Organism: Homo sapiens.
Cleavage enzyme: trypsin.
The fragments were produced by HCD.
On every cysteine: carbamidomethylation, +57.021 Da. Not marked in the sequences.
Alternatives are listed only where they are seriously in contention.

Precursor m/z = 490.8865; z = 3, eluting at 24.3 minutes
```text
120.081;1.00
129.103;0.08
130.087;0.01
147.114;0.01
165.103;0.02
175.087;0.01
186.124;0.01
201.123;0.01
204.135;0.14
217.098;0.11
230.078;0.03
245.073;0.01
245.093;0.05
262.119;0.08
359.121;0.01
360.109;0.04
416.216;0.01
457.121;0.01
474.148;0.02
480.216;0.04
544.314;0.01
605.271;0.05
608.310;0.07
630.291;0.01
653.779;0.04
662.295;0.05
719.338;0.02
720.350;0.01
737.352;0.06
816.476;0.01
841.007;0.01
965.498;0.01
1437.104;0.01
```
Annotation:
147.114	y1
204.135	y2
480.216	y4
608.310	y5
737.352	y6
605.271	y10++
662.295	y11++
262.119	b2
129.103	y1-H2O
130.087	y1-NH3
186.124	y2-H2O
416.216	y4-CH4SO
544.314	y5-CH4SO
719.338	y6-H2O
630.291	y11-CH4SO++
245.093	b2-NH3
230.078	internal ND
359.121	internal NDE
474.148	internal NDED
120.081	immonium F
Rank 1: FNDEDIEKM[Oxidation]EGK 0.99
Calculated monoisotopic mass: 1469.6344 Da
Precursor mass error: +2.2 ppm
Backbone bonds with an ion: 7 of 11
Source protein: Ubiquitin carboxyl-terminal hydrolase 48 (USP48, Q86UV5)
Position in protein: 369-380
Neutral mass: 1469.638 Da
Order taken from the database: D3-I6, M9-E10